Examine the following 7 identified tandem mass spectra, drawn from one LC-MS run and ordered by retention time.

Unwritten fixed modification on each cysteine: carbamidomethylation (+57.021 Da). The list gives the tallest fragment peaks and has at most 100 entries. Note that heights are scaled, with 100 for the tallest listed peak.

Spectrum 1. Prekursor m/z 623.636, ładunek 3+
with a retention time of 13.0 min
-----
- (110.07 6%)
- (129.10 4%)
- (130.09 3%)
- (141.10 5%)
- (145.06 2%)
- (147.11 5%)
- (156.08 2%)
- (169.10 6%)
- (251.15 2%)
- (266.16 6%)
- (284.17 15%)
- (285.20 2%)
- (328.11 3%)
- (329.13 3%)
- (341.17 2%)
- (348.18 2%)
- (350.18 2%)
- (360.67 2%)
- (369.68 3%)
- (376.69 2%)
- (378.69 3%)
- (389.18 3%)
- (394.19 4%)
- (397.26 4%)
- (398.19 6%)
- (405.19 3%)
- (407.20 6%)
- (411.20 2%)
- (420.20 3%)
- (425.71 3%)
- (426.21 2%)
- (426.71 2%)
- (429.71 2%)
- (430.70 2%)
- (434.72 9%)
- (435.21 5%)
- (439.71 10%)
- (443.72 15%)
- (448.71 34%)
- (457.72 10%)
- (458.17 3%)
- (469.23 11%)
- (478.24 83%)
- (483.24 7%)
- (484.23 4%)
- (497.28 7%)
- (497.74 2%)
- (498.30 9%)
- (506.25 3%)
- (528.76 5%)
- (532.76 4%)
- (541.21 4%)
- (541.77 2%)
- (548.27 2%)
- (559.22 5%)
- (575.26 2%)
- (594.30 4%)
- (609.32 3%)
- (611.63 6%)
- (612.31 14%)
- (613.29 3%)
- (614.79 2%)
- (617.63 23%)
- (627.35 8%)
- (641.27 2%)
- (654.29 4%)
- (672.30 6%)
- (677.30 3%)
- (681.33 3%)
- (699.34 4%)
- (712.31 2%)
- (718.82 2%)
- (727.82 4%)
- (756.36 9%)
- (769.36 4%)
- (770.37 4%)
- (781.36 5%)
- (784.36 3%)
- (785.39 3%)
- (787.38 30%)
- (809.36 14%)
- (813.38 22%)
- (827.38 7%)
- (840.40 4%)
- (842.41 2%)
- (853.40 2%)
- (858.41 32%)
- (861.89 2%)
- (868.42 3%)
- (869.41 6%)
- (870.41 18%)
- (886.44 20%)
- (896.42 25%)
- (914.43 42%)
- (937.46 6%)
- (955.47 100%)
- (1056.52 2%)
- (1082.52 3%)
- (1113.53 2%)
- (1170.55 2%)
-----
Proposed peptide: RKPDDSGGTPACETLHK
Confidence: 99%
Intensity explained: 79%
Bonds covered: 14 of 16
Protein match: AT hook motif domain-containing protein (TGME49_278750, S8ESJ7)
Location: 117-133
Measured neutral mass: 1867.886 Da
Order taken from the database: R1-K2, P3-D4
Peak labels: immonium H = 110.07, y1-H2O = 129.10, y1-NH3 = 130.09, int. PA-CO = 141.10, int. SG = 145.06, y1 = 147.11, int. PA = 169.10, int. LH = 251.15, y2-H2O = 266.16, y2 = 284.17, b2 = 285.20, int. PDD = 328.11, int. PAC = 329.13, b6-H2O^2 = 341.17, b6^2 = 350.18, b7-H2O^2 = 369.68, b7^2 = 378.69, y6^2 = 394.19, y3 = 397.26, b8-H2O^2 = 398.19, b8^2 = 407.20, y7^2 = 429.71, b9-H2O^2 = 448.71, b9^2 = 457.72, int. PACE = 458.17, y8-H2O^2 = 469.23, y8^2 = 478.24, b4 = 497.28, y4 = 498.30, b10^2 = 506.25, y9^2 = 528.76, b11-H2O^2 = 532.76, b11^2 = 541.77, y10-H2O^2 = 548.27, int. PACET = 559.22, b5-H2O = 594.30, b5 = 612.31, precursor-H2O^3 = 617.63, y5 = 627.35, int. PACETL = 672.30, b13-H2O^2 = 677.30, b6-H2O = 681.33, b6 = 699.34, b14-H2O^2 = 727.82, b7 = 756.36, y6-H2O = 769.36, b15-H2O^2 = 784.36, a8 = 785.39, y6 = 787.38, b8 = 813.38, y7-H2O = 840.40, y7 = 858.41, b16^2 = 861.89, a9 = 886.44, b9-H2O = 896.42, b9 = 914.43, y8-H2O = 937.46, y8 = 955.47, y9 = 1056.52, b11 = 1082.52, y10 = 1113.53, y11 = 1170.55

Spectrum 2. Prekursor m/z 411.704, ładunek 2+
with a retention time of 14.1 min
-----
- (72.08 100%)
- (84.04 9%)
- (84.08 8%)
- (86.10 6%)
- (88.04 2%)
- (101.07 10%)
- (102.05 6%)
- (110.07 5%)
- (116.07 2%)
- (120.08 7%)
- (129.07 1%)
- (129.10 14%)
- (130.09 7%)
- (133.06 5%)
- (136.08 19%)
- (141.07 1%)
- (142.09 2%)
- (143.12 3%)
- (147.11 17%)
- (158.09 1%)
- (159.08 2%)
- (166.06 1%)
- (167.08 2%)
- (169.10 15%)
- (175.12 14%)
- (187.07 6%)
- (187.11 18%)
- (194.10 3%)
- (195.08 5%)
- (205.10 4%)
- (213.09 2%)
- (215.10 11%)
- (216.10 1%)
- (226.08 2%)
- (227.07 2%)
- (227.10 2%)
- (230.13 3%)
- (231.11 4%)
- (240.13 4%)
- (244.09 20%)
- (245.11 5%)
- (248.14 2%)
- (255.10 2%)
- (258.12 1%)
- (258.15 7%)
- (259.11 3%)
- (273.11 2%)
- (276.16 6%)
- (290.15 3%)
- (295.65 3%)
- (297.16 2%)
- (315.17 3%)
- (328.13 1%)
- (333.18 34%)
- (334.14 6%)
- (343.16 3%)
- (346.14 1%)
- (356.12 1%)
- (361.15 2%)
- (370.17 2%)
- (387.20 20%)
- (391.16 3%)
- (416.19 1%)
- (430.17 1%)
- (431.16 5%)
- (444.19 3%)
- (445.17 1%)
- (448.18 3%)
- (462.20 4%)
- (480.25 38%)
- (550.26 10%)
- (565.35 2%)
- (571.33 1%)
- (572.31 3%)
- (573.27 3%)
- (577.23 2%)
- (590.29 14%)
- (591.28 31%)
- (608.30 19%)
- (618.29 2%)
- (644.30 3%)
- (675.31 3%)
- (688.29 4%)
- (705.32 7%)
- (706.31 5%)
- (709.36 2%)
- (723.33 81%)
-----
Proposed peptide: VDQFGEK
Confidence: 99%
Intensity explained: 72%
Bonds covered: 6 of 6
Protein match: Microtubule-binding protein (TGME49_249990, A0A125YQ73)
Location: 538-544
Measured neutral mass: 821.393 Da
Order taken from the database: none
Peak labels: immonium V = 72.08, immonium E-H2O = 84.04, immonium K-NH3 = 84.08, immonium D = 88.04, immonium Q = 101.07, immonium E = 102.05, immonium F = 120.08, y1-H2O = 129.10, y1-NH3 = 130.09, y1 = 147.11, int. GE-CO = 159.08, int. GE = 187.07, a2 = 187.11, int. FG = 205.10, b2 = 215.10, int. DQ-CO = 216.10, int. DQ = 244.09, y2-H2O = 258.15, y2 = 276.16, y5-H2O^2 = 295.65, a3 = 315.17, y3 = 333.18, int. FGE = 334.14, b3 = 343.16, int. DQF = 391.16, int. DQFG = 448.18, int. QFGE = 462.20, y4 = 480.25, y5-H2O = 590.29, y5-NH3 = 591.28, y5 = 608.30, y6-H2O = 705.32, y6-NH3 = 706.31, y6 = 723.33

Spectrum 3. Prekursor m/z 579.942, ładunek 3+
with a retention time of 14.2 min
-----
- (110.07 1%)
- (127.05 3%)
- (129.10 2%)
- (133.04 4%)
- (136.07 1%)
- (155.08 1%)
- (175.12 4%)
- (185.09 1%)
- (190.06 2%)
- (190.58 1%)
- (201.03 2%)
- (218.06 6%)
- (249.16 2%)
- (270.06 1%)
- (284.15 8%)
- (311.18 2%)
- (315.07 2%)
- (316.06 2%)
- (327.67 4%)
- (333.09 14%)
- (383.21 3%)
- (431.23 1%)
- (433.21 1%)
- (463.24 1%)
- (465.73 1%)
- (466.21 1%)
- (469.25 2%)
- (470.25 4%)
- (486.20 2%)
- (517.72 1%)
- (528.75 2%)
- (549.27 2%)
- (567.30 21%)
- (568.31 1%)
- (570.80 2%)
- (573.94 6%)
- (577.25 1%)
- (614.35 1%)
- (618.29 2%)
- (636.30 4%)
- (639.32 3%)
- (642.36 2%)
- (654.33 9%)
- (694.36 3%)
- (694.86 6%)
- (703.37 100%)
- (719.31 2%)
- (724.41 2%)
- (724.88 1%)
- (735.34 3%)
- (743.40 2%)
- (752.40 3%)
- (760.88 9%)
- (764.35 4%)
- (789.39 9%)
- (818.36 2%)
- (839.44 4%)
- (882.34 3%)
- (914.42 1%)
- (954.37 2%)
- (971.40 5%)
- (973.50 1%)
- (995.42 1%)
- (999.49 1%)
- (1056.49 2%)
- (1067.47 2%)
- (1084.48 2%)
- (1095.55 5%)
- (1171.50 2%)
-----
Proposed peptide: CGDPGRPSSGLSPSHAR
Confidence: 99%
Intensity explained: 76%
Bonds covered: 10 of 16
Protein match: Trichohyalin (TGME49_225200, S8EXC3)
Location: 948-964
Measured neutral mass: 1736.804 Da
Order taken from the database: P4-R6, P7-G10, H15-A16
Peak labels: immonium H = 110.07, a1 = 133.04, int. PG = 155.08, y1 = 175.12, int. PS = 185.09, a2 = 190.06, b2 = 218.06, y5^2 = 284.15, int. PGR = 311.18, b3-H2O = 315.07, y6^2 = 327.67, b3 = 333.09, y3 = 383.21, y4 = 470.25, b10^2 = 486.20, y5 = 567.30, precursor-H2O^3 = 573.94, b12-H2O^2 = 577.25, y6 = 654.33, y14-H2O^2 = 694.36, y14-NH3^2 = 694.86, y14^2 = 703.37, y15^2 = 760.88, y16^2 = 789.39, b10-NH3 = 954.37, b10 = 971.40, a11 = 1056.49, b11-NH3 = 1067.47, b11 = 1084.48, y11 = 1095.55

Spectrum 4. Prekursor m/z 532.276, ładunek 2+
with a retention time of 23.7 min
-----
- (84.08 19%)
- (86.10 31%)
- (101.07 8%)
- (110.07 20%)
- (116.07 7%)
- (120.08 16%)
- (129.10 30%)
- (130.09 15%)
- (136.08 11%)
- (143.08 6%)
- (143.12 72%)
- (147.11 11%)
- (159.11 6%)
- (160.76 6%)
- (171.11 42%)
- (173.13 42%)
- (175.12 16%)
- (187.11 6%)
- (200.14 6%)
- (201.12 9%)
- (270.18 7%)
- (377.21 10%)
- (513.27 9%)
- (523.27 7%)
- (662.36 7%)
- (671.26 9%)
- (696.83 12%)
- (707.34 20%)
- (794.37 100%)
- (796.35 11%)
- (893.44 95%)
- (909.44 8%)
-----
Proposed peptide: AVVSGCLTEK
Confidence: 99%
Intensity explained: 70%
Bonds covered: 5 of 9
Protein match: ubiquitinyl hydrolase 1 (TGME49_315860, S8ETM4)
Location: 3601-3610
Measured neutral mass: 1062.537 Da
Order taken from the database: A1-V2, G5-L7, T8-E9
Peak labels: immonium K-NH3 = 84.08, immonium L/I = 86.10, y1-H2O = 129.10, y1-NH3 = 130.09, a2 = 143.12, y1 = 147.11, int. VS-CO = 159.11, b2 = 171.11, int. VS = 187.11, b3 = 270.18, y3 = 377.21, precursor-H2O^2 = 523.27, y6 = 707.34, y7 = 794.37, y8 = 893.44

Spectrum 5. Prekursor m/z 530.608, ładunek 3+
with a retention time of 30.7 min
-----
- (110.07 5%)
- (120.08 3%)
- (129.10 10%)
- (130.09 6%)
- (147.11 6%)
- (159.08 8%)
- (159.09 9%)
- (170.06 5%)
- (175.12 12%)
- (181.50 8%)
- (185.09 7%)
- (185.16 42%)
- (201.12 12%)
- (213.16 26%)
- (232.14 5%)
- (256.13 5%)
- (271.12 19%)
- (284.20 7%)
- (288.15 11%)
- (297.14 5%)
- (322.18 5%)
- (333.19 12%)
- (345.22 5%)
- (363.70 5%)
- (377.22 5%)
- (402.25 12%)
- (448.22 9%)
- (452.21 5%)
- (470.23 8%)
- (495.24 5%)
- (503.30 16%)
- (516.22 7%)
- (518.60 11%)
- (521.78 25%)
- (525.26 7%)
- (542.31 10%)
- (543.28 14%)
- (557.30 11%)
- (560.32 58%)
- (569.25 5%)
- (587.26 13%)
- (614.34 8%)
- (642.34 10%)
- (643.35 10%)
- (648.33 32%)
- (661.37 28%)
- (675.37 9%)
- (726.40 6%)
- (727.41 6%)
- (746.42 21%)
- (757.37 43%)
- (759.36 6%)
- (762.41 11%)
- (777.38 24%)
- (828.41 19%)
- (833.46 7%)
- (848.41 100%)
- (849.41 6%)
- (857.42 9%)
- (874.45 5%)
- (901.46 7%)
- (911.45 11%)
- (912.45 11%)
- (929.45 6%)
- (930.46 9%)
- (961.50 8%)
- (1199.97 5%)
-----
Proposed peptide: MRPGTVDATTGTGLGR
Confidence: 99%
Intensity explained: 40%
Bonds covered: 11 of 15
Protein match: Transcription factor/nuclear export subunit 2 (TGME49_270930, S8F4P7)
Location: 1168-1183
Measured neutral mass: 1588.802 Da
Order taken from the database: M1-R2, P3-V6
Peak labels: y1 = 175.12, y2 = 232.14, int. PGT = 256.13, b2-NH3 = 271.12, b2 = 288.15, y7-H2O^2 = 322.18, y3 = 345.22, y4 = 402.25, int. PGTVD = 470.23, y5 = 503.30, b5-H2O = 525.26, y6-H2O = 542.31, y6 = 560.32, a6 = 614.34, b6 = 642.34, y7-H2O = 643.35, y7 = 661.37, b7 = 757.37, y8 = 762.41, b8 = 828.41, y9 = 833.46, a9 = 901.46, b9-H2O = 911.45, b9-H2O+i = 912.45, b9 = 929.45, y10-H2O = 930.46

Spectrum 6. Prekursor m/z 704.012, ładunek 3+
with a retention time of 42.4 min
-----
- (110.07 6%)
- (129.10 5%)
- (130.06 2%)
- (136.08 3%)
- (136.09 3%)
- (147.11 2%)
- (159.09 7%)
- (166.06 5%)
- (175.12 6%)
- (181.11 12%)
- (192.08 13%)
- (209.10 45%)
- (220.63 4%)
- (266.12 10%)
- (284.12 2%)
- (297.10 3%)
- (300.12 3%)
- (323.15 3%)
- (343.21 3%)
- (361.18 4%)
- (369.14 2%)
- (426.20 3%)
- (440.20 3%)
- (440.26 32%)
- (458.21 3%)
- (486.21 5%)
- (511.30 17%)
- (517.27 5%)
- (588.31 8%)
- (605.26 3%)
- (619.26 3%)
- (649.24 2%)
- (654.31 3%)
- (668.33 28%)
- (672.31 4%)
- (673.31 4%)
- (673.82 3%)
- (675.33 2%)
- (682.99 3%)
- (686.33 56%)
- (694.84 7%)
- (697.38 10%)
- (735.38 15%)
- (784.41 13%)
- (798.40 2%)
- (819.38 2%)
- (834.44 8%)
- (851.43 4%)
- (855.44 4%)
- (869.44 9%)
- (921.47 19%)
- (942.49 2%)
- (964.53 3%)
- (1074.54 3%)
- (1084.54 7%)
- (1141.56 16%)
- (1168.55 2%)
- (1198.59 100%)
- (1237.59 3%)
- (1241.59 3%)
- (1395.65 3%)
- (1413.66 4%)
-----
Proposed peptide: VKSEPADAAPSDSASWAPPAR
Confidence: 99%
Intensity explained: 24%
Bonds covered: 10 of 20
Protein match: RNA helicase (TGME49_221660, S8GJH3)
Location: 756-776
Measured neutral mass: 2109.014 Da
Order taken from the database: V1-A8, P10-D12, P19-A20
Peak labels: immonium W = 159.09, y1 = 175.12, y4^2 = 220.63, int. PAD = 284.12, int. PSD = 300.12, y3 = 343.21, int. PADAA = 426.20, y4 = 440.26, y5 = 511.30, y6 = 697.38, y7 = 784.41, b8 = 798.40, b9-H2O = 851.43, y8 = 855.44, b9 = 869.44, y9 = 942.49, b12 = 1168.55, y12 = 1241.59, b15-H2O = 1395.65, b15 = 1413.66

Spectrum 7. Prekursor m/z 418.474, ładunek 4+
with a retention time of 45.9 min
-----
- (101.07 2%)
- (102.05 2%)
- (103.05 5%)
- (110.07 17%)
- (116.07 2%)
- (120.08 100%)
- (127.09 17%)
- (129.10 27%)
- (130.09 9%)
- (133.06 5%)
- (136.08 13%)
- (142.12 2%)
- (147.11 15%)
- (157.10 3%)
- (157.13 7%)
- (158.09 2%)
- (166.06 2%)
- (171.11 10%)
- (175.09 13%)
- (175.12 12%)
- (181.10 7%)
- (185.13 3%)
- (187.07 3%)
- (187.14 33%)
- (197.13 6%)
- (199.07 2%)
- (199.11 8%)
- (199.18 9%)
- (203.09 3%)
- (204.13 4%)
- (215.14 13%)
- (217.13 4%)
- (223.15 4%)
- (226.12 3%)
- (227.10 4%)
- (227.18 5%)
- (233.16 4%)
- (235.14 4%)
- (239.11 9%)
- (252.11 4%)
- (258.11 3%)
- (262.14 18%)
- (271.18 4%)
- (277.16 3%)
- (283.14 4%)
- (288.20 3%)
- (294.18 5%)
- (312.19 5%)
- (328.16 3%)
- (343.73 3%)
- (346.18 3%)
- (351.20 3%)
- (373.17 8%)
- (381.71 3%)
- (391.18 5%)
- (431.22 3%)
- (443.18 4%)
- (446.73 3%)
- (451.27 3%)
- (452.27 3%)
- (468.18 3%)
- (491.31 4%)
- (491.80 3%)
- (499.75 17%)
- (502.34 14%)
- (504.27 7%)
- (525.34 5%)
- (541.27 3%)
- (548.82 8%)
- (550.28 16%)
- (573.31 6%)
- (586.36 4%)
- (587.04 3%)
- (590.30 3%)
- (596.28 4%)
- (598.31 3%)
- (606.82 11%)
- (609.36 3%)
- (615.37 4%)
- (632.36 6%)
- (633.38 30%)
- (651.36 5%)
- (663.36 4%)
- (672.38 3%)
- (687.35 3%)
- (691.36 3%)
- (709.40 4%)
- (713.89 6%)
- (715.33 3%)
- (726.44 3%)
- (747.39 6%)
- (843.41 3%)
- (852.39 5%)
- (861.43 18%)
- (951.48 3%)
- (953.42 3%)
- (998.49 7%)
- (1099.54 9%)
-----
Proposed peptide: FPTLITHNDKLEDK
Confidence: 99%
Intensity explained: 61%
Bonds covered: 13 of 13
Protein match: Ribosomal protein (RPL10A, A0A125YJN7)
Location: 133-146
Measured neutral mass: 1669.867 Da
Order taken from the database: none
Peak labels: immonium E = 102.05, immonium H = 110.07, immonium F = 120.08, y1-H2O = 129.10, y1-NH3 = 130.09, y1 = 147.11, int. PT-CO = 171.11, int. PT-H2O = 181.10, int. TL-CO = 187.14, int. TL-H2O = 197.13, int. PT = 199.11, int. LI-CO = 199.18, int. TL = 215.14, a2 = 217.13, int. LI = 227.18, int. TH = 239.11, int. HN = 252.11, y2 = 262.14, int. PTL-H2O = 294.18, int. PTL = 312.19, b3-H2O = 328.16, b3 = 346.18, y3-H2O = 373.17, y13^4 = 381.71, y3 = 391.18, y7^2 = 431.22, int. THND = 468.18, y8^2 = 499.75, y4 = 504.27, y9-H2O^2 = 541.27, y9^2 = 550.28, y10-NH3^2 = 598.31, y10^2 = 606.82, y5 = 632.36, y11^2 = 663.36, y12^2 = 713.89, y6 = 747.39, y7-H2O = 843.41, y7 = 861.43, y8 = 998.49, y9 = 1099.54

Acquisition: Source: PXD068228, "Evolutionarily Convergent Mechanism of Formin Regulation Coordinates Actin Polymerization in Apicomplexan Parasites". The sample was sourced from Toxoplasma gondii ME49. Conditions of this sample: strain: ME49; extract: in-gel tryptic digest. The digest was prepared with trypsin. Acquisition was done on Orbitrap Eclipse.